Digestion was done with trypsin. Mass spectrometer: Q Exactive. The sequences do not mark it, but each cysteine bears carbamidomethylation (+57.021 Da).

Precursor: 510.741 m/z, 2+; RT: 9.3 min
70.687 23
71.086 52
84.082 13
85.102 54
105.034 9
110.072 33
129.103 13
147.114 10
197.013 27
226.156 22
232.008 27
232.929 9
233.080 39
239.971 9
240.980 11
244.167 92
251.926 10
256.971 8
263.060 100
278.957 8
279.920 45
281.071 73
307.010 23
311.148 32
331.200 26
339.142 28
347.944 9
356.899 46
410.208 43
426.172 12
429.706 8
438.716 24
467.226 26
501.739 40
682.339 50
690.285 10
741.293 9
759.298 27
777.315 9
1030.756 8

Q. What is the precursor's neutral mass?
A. Neutral mass: 1019.467 Da; formula: (m/z − 1.00728) × 2.

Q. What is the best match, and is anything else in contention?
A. SGGHSTYSPK
Match confidence: very high, 99%

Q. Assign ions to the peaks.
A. [(84.082, "immonium K-NH3"), (110.072, "immonium H"), (129.103, "y1-H2O"), (147.114, "y1"), (226.156, "y2-H2O"), (244.167, "y2"), (311.148, "a4"), (331.200, "y3"), (339.142, "b4"), (410.208, "y7^2"), (426.172, "b5"), (429.706, "y8-H2O^2"), (438.716, "y8^2"), (467.226, "y9^2"), (501.739, "p-H2O^2"), (682.339, "y6"), (690.285, "b7"), (759.298, "b8-H2O"), (777.315, "b8")]

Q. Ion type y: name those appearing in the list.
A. y1, y2, y3, y6, y7, y8 and y9.